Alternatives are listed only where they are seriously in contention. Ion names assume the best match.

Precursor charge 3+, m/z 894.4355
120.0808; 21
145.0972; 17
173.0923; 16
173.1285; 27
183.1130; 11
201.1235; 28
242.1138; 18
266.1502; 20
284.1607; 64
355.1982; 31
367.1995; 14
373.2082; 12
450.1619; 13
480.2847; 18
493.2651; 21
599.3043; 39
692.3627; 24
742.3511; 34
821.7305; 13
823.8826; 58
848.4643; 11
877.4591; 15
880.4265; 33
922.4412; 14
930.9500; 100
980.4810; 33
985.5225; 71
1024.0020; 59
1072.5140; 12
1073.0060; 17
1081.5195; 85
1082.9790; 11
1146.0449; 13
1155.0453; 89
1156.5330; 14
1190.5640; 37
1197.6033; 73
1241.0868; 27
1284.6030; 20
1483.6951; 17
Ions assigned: 367.20 = y3, 480.28 = y4, 692.36 = y6, 848.46 = y7, 985.52 = y8, 493.27 = y8 2+, 1197.60 = y10, 599.30 = y10 2+, 1483.70 = y13, 742.35 = y13 2+, 823.88 = y14 2+, 880.43 = y15 2+, 930.95 = y16 2+, 980.48 = y17 2+, 1024.00 = y18 2+, 1081.52 = y19 2+, 1155.05 = y20 2+, 1190.56 = y21 2+, 1241.09 = y22 2+, 1284.60 = y23 2+, 201.12 = b2, 373.21 = b4, 1072.51 = y19-H2O 2+, 1073.01 = y19-NH3 2+, 1146.04 = y20-H2O 2+, 183.11 = b2-H2O, 284.16 = b3-H2O, 355.20 = b4-H2O, 173.13 = a2, 145.10 = TA-CO internal, 173.09 = TA internal, 450.16 = YGND internal, 120.08 = immonium F
Top hit: LSTAFDSVTLYGNDPDHRPDIYGK
Confidence: 0.99
Also possible: none in contention
Formula: C119H177N31O40
Bond coverage: 17 of 23
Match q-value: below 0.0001
From protein: Fused isobutyryl-CoA mutase (icmF, F0RHS9)
Location: 636-659
Precursor neutral mass: 2680.285 Da
Residues whose order the peaks leave open: G12-D14, P15-D16, P19-D20, Y22-K24

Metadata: Organisms in this study: Cellulophaga lytica and Pseudosulfitobacter pseudonitzschiae. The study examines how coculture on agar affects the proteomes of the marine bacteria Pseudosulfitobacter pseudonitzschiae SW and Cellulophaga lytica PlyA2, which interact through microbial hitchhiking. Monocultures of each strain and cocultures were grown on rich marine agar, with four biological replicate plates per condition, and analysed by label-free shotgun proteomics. Recorded for this sample: material: cells from agar colonies; medium: RMAR agar (1.2% agar). The proteins underwent trypsin digestion. The measurements used Orbitrap Exploris 480 as the mass spectrometer and HCD for fragmentation.